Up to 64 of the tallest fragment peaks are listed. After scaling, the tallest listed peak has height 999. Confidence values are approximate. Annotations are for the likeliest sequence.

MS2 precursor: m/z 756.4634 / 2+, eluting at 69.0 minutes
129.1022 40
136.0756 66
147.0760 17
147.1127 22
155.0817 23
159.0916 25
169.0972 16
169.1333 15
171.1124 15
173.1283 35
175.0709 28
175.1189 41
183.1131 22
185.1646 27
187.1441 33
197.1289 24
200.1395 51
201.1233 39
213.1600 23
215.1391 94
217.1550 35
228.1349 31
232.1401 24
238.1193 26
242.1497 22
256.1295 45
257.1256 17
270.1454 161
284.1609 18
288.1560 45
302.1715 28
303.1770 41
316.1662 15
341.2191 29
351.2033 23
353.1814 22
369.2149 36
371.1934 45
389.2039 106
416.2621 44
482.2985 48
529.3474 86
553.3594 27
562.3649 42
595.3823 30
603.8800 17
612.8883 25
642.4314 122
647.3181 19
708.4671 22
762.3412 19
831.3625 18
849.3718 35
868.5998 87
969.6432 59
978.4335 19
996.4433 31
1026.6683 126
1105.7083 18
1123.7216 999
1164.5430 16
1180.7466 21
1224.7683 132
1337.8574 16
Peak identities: no ion series assigned
Best candidate: none found

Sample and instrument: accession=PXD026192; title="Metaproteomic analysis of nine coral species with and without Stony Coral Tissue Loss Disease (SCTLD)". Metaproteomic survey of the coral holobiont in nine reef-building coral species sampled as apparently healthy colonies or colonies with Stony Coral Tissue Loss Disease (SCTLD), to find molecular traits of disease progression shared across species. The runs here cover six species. For digestion, trypsin was used. Instrument | Orbitrap Fusion Lumos.